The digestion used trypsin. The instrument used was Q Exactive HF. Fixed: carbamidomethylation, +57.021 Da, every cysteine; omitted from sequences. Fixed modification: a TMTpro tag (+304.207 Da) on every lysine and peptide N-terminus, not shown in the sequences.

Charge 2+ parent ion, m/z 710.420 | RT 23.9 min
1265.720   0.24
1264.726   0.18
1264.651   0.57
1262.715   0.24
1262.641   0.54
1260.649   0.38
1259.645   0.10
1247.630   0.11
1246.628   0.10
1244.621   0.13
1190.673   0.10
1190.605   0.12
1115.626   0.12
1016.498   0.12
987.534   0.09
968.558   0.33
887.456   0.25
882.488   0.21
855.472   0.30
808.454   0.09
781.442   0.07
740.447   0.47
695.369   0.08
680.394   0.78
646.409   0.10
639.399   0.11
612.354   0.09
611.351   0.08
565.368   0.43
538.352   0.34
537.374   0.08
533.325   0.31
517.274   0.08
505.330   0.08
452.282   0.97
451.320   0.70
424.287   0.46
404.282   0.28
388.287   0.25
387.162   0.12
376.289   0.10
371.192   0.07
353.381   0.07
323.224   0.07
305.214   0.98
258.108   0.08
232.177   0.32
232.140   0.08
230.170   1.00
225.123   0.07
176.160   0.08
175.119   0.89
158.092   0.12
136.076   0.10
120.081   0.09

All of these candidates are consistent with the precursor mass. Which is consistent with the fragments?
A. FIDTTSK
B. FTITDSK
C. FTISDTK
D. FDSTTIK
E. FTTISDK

A (FIDTTSK). Per candidate, the matched b and y ions number 11 for A, 5 for B, 3 for C, 3 for D and 3 for E.

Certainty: confident
Assignments: 120.081 [Imm-F]; 305.214 [cleaved tag]; 424.287 [a1]; 451.320 [y1]; 452.282 [b1]; 537.374 [a2]; 538.352 [y2]; 565.368 [b2]; 639.399 [y3]; 680.394 [b3]; 740.447 [y4]; 781.442 [b4]; 855.472 [y5]; 882.488 [b5]; 968.558 [y6]
Likely also present: VELQELNDR, charge 2, m/z 710.39; its peaks: 175.119 [y1]; 517.274 [y4]; 533.325 [b2]; 646.409 [b3]; 887.456 [y7]; 1016.498 [y8]